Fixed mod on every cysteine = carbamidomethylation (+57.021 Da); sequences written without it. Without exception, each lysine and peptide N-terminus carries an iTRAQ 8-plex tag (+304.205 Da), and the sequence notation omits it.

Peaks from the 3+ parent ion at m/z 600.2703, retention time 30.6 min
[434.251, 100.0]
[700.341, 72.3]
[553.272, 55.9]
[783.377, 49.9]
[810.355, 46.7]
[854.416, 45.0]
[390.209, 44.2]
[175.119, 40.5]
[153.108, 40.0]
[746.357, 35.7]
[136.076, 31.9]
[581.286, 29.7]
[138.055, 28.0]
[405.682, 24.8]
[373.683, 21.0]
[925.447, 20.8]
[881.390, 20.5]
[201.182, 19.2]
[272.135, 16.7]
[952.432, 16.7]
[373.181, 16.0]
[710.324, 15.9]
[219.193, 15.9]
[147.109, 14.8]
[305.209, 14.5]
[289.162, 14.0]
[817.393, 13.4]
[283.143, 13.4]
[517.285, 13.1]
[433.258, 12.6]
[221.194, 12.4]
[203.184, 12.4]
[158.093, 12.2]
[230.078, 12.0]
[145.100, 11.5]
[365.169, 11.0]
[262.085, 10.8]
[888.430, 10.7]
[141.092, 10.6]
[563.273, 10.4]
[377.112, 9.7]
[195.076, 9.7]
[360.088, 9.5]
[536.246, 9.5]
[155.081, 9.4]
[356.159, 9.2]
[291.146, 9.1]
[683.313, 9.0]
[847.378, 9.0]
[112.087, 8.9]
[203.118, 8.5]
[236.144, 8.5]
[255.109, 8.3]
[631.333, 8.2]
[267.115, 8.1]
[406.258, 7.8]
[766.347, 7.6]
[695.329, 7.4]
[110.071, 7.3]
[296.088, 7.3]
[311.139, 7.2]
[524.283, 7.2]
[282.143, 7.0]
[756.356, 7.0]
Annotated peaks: 434.251 [b1+], 700.341 [y5+], 553.272 [y4+], 783.377 [y6-CH4SO+], 810.355 [b4+], 854.416 [y7-CH4SO+], 390.209 [y3+], 175.119 [y1+], 746.357 [b4-CH4SO+], 136.076 [imm(Y)], 581.286 [b2+], 925.447 [y8-CH4SO+], 881.390 [b5+], 272.135 [y2-NH3+], 952.432 [b6+], 373.181 [y3-NH3+], 289.162 [y2+], 817.393 [b5-CH4SO+], 283.143 [internal FY-CO], 158.093 [y1-NH3+], 230.078 [internal ND], 262.085 [internal M(ox)N], 888.430 [b6-CH4SO+], 563.273 [b2-H2O+], 377.112 [internal M(ox)ND], 536.246 [y4-NH3+], 683.313 [y5-NH3+], 847.378 [y6+], 112.087 [imm(R-NH3)], 631.333 [b3-CH4SO+], 406.258 [a1+], 695.329 [b3+], 311.139 [internal FY]
Peptide call: EM(ox)NDAAM(ox)FYTNR
Confidence in the match: 0.99
Mods: oxidation on M2 and oxidation on M7
Molecular formula: C68[13C]7H115N20[15N]O26S2
Monoisotopic mass: 1797.7969 Da
Error: -4.3 ppm
Intensity explained: 67%
Bonds covered: 11 of 11
Observed mass: 1797.789 Da
Order taken from the database: none

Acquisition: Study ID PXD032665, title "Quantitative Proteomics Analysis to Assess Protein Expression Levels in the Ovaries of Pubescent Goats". Biological source: Capra hircus. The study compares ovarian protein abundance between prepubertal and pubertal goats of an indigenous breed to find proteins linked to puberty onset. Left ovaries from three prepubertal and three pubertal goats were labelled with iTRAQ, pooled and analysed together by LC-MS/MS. Conditions of this sample: strain: Anhui white goat; material: ovary; itraq mix: prepubertal and pubertal ovaries. Peptides were generated by digestion with trypsin. Note that the instrument was Q Exactive HF.